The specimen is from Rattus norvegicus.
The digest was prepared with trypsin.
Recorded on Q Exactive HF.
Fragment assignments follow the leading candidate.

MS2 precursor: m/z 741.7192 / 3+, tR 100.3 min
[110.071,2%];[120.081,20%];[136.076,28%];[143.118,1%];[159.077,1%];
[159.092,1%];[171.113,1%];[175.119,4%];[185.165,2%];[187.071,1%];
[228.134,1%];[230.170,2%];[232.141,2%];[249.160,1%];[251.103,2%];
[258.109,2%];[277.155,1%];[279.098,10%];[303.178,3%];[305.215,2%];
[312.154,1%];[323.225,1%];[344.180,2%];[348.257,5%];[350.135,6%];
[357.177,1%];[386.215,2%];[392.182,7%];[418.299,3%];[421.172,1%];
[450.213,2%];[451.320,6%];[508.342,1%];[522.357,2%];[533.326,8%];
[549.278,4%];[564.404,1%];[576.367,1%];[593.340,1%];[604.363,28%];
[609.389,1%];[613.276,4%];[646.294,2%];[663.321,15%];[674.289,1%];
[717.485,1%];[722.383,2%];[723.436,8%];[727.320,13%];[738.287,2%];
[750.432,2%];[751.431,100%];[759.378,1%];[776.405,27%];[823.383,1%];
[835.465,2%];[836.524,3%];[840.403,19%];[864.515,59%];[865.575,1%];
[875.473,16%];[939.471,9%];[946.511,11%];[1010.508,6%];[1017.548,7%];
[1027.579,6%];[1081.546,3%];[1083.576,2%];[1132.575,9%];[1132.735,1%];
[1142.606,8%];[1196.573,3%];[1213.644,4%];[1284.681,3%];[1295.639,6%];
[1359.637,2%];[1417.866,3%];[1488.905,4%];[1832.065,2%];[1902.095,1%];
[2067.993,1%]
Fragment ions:
mz,ion
175.119,y1 +R
232.141,y2 +G
303.178,y3 +A
450.213,y4 +M[+15.9949]
613.276,y5 +Y
727.320,y6 +N
840.403,y7 +L
939.471,y8 +V
1010.508,y9 +A
1081.546,y10 +A
1196.573,y11 +D
1359.637,y12 +Y
418.299,b1 +[+304.2071]-L
533.326,b2 +D
604.363,b3 +A
751.431,b4 +F
864.515,b5 +I
1027.579,b6 +Y
1142.606,b7 +D
1213.644,b8 +A
1284.681,b9 +A
386.215,y4-64
549.278,y5-64
663.321,y6-64
776.405,y7-64
823.383,y7-17
875.473,y8-64
946.511,y9-64
1017.548,y10-64
1132.575,y11-64
1295.639,y12-64
576.367,a3
723.436,a4
836.524,a5
143.118,int AV-28
159.077,int DA-28
171.113,int AV
187.071,int DA
228.134,int LN
249.160,int IY-28
251.103,int YD-28
258.109,int DAA
277.155,int IY
279.098,int YD
350.135,int YDA
357.177,int DAAV
392.182,int IYD
421.172,int YDAA
120.081,immonium F
136.076,immonium Y
305.215,tag ion
Call: [+304.2071]-LDAFIYDAAVLNYM[+15.9949]AGR 0.99
PTMs: a TMTpro tag on the N-terminus and oxidation on M14
Molecular formula: C95[13C]7H156N22[15N]2O29S
Precursor mass error: -0.4 ppm
Protein: Glutamate receptor ionotropic, NMDA 2B (Grin2b, Q00960)
Location: 726-742
Residues the ladder does not order: none